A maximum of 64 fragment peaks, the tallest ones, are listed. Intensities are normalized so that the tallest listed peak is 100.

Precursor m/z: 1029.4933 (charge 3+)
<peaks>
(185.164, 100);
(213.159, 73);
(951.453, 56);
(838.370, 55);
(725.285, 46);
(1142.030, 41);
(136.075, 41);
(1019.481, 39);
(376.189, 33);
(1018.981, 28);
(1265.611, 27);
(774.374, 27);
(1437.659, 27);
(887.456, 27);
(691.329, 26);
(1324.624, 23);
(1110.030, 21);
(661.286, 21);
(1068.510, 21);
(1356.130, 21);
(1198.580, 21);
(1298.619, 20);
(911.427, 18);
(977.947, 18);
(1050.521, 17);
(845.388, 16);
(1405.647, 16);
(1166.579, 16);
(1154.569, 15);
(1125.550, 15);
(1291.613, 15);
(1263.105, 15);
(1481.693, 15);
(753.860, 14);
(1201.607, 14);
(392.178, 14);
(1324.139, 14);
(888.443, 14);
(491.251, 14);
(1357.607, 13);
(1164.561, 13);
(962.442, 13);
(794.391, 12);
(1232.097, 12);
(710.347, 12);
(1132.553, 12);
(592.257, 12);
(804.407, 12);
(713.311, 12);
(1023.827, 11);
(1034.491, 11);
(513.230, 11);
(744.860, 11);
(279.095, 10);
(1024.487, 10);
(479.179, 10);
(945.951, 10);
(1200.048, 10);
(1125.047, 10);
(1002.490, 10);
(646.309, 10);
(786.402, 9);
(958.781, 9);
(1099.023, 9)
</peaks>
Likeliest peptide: no peptide assigned
Precursor neutral mass: 3085.458 Da

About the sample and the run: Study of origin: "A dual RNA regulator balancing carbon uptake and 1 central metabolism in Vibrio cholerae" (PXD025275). Material from Vibrio cholerae O1 biovar El Tor str. N16961 was analysed. Experimental condition: material: cell lysate immunoprecipitate; genotype: wild type with SPA-tagged vcdP over-expression plasmid; treatment: anti-FLAG pull-down; medium: LB; time: mid-log phase. enzyme=trypsin. Recorded with HCD fragmentation (instrument: Q Exactive Plus).